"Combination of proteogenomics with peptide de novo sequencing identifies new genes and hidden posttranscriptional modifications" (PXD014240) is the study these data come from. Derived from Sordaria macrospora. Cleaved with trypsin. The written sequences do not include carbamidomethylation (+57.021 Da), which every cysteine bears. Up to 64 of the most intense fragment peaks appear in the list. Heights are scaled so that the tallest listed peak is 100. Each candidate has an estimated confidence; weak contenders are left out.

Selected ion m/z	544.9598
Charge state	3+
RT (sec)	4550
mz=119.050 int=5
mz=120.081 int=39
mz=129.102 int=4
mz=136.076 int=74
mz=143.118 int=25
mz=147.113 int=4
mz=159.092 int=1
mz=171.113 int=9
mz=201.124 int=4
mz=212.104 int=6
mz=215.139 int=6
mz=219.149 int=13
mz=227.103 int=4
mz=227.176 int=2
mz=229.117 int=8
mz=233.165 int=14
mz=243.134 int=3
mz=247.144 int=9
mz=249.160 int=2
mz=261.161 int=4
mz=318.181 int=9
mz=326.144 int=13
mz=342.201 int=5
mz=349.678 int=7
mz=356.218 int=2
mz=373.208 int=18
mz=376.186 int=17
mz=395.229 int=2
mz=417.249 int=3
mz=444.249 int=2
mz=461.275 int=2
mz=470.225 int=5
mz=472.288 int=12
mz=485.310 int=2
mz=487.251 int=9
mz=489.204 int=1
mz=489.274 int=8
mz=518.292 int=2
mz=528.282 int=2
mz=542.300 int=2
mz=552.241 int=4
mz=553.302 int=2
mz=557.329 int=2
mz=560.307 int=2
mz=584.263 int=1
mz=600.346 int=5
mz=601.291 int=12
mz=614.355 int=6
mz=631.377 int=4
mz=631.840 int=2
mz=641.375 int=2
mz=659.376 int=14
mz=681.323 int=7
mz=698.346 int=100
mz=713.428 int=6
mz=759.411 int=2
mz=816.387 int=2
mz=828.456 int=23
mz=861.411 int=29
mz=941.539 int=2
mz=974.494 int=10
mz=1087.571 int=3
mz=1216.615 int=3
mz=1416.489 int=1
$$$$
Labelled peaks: [(120.08, "imm. F"), (129.10, "y1-H2O"), (136.08, "imm. Y"), (143.12, "a2"), (147.11, "y1"), (171.11, "b2"), (201.12, "internal VE-CO"), (212.10, "internal PN"), (215.14, "internal EI-CO"), (219.15, "internal FV-CO"), (227.10, "internal PE"), (227.18, "internal IL"), (229.12, "internal VE"), (233.17, "internal LF-CO"), (243.13, "internal EI"), (247.14, "internal FV"), (261.16, "internal LF"), (318.18, "b3"), (326.14, "internal PNN"), (342.20, "internal VEI"), (349.68, "y6(2+)"), (356.22, "internal EIL"), (373.21, "y3"), (376.19, "internal FVE"), (417.25, "b4"), (470.23, "y4-NH3"), (487.25, "y4"), (489.27, "internal LFVE"), (528.28, "b5-H2O"), (552.24, "internal PNNPE"), (584.26, "y5-NH3"), (601.29, "y5"), (631.38, "a6"), (659.38, "b6"), (681.32, "y6-NH3"), (698.35, "y6"), (861.41, "y7"), (974.49, "y8"), (1087.57, "y9"), (1216.62, "y10")]
What it could be:
  GLFVEILYPNNPEK [firm]
Modifications: none
Molecular formula: C77H117N17O22
Theoretical neutral mass: 1631.8559 Da
Mass error: +1.0 ppm
Matched intensity: 85%
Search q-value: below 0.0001
From protein: Fatty acid synthase subunit beta (SMACR_00840, A0A8S8ZKQ6)
Species: Sordaria macrospora